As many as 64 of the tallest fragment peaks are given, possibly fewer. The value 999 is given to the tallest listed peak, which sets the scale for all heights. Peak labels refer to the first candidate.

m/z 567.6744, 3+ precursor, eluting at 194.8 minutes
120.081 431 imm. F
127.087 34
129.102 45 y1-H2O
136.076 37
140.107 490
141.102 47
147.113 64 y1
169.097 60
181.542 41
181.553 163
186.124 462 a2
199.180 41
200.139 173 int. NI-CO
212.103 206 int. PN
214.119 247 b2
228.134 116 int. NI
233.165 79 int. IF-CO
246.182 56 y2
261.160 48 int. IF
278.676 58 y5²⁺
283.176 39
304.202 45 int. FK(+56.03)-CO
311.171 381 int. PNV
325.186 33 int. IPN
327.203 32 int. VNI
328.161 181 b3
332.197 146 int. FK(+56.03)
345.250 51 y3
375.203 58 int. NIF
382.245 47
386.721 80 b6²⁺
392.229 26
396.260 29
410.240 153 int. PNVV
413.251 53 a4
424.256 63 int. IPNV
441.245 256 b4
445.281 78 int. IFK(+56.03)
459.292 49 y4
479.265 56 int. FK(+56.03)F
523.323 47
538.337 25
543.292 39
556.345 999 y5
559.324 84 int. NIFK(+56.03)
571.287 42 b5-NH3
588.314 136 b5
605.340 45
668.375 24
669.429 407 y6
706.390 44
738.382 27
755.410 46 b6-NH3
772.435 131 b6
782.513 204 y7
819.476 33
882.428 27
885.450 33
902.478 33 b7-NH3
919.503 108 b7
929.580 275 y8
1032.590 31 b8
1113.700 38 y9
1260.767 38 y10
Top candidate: NVNIFK(+56.03)FIIPNVVK (confidence 90%)
Mods: propionylation on K6
Precursor mass error: -0.7 ppm
Share of listed intensity explained: 82%
Bond coverage: 12 of 13
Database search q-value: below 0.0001
From protein: L-lactate dehydrogenase A chain (LDHA, P00338)
Position in protein: 113-126
Order not shown by the fragments: N1-V2

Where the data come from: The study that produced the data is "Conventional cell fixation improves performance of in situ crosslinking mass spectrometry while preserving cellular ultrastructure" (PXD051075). Organisms in this study: Escherichia coli and Homo sapiens. Experimental condition: strain: A549; material: cells; treatment: 4% formaldehyde fixation; dose: 1 mM labeling reagent; time: 30 min labeling; medium: Ham's F-12K with 10% FBS. Enzyme used for proteolysis: trypsin. Fragmentation by HCD; spectra measured on Orbitrap Eclipse.